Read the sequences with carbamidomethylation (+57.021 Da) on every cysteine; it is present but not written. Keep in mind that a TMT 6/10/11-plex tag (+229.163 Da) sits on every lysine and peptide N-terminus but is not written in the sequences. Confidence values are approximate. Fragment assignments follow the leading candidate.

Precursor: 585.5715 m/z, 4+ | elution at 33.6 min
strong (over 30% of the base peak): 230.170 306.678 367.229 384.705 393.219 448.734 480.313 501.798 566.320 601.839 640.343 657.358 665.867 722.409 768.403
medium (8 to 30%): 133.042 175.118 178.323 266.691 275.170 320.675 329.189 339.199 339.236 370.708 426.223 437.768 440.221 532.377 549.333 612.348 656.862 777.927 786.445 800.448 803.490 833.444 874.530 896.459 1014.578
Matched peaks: 175.12 y1 +R | 532.38 y2 +K | 266.69 y2^2 | 803.49 y5 +AAE | 874.53 y6 +A | 437.77 y6^2 | 501.80 y7^2 +Q | 566.32 y8^2 +E | 601.84 y9^2 +A | 665.87 y10^2 +Q | 722.41 y11^2 +L | 786.45 y12^2 +Q | 367.23 b1 +H | 480.31 b2 +L | 640.34 b3 +C | 320.68 b3^2 | 768.40 b4 +Q | 384.71 b4^2 | 896.46 b5 +Q | 448.73 b5^2 | 656.86 y10-H2O^2 | 657.36 y10-NH3^2 | 777.93 y12-NH3^2 | 440.22 b5-NH3^2 | 339.24 a1 | 612.35 a3 | 133.04 immonium C(cam) | 230.17 whole tag
ID: HLCQQLQAEQAAAEKR
Estimated confidence: 0.99
Chemical formula: C93[13C]8H169N29[15N]2O30S; Calculated mass: 2338.2581 Da; Precursor mass error: -0.5 ppm; Intensity explained: 82%; Cleavages seen: 13 of 15; Protein match: Nuclear mitotic apparatus protein 1 (NUMA1, Q14980); Protein positions: 1365-1380; Protein's organism: Homo sapiens; Neutral mass: 2338.257 Da

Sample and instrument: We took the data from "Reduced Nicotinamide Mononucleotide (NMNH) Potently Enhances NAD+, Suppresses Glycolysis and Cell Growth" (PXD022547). The sample was taken from Homo sapiens. Sample conditions: material: cultured cells. Peptides were produced with trypsin as the protease. Instrument = Orbitrap Fusion Lumos; fragmentation = HCD.